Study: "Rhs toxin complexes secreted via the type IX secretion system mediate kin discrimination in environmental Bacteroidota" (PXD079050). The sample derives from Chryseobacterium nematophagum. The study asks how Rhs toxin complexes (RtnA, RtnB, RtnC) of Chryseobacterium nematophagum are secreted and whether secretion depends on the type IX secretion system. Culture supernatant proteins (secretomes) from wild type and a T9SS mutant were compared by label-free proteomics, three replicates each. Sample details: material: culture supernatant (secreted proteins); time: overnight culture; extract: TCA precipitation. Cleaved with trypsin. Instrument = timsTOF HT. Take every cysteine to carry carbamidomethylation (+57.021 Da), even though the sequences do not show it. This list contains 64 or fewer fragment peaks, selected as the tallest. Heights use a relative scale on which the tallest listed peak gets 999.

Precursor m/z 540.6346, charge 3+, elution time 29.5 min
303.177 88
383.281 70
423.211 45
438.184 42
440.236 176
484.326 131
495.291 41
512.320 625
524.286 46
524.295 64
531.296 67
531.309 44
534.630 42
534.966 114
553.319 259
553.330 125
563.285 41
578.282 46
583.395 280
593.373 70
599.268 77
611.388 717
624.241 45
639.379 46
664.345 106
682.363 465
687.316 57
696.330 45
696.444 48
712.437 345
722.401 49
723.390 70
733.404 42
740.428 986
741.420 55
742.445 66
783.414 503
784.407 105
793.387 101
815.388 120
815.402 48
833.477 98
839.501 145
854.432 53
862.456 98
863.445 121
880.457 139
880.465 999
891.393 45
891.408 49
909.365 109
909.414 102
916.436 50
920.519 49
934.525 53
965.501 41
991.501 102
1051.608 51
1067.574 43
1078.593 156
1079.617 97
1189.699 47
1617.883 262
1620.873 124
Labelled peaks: 303.177 y2+; 383.281 b3+; 423.211 y3-NH3+; 440.236 y3+; 484.326 a4+; 495.291 b4-NH3+; 512.320 b4+; 534.630 precursor-H2O+++; 553.319 y4+; 583.395 a5+; 593.373 b5-H2O+; 611.388 b5+; 682.363 y5+; 712.437 a6+; 723.390 b12++; 740.428 b6+; 783.414 y6+; 862.456 y7-H2O+; 863.445 y7-NH3+; 880.465 y7+; 920.519 b8-H2O+; 991.501 y8-H2O+; 1067.574 b9+
Candidates, best first:
1. RILEVEPTELHQR (99%)
Mods: none | Chemical formula: C70H118N22O22 | Theoretical neutral mass: 1618.8791 Da | Precursor mass error: +1.8 ppm | Share of listed intensity explained: 66% | Order taken from the database: R1-L3